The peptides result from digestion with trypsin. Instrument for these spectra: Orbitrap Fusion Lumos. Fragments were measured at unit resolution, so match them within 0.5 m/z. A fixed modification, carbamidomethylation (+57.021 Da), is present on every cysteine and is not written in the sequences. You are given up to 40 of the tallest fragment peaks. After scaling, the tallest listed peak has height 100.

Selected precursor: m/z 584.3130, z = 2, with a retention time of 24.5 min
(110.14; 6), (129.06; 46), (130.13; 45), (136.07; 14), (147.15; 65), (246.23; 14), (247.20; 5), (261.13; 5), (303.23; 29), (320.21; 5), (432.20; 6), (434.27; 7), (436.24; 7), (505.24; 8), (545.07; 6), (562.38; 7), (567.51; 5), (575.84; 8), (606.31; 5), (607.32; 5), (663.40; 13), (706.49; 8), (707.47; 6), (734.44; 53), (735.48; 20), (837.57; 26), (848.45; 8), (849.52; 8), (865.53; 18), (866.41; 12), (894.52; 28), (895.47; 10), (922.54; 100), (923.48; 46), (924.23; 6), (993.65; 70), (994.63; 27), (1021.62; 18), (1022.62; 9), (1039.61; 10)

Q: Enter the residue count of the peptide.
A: 10 amino acid residues.

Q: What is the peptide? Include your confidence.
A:
1) YRELTAMGVK (confidence 99%)

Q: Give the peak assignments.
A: y1 = 147.15, y2 = 246.23, y4 = 434.27, y5 = 505.24, y6 = 606.31, b2 = 320.21, b4 = 562.38, b5 = 663.40, b6 = 734.44, b7 = 865.53, b8 = 922.54, b9 = 1021.62, y1-H2O = 129.06, b3-NH3 = 432.20, a8 = 894.52, y3 or b2-NH3 = 303.23, y8 or b7-NH3 = 848.45, b6 isotope = 735.48, b7 isotope = 866.41, b8 isotope = 923.48, b9 isotope = 1022.62

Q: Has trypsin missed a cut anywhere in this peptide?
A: The missed-cleavage count is 1, with no cut after R2.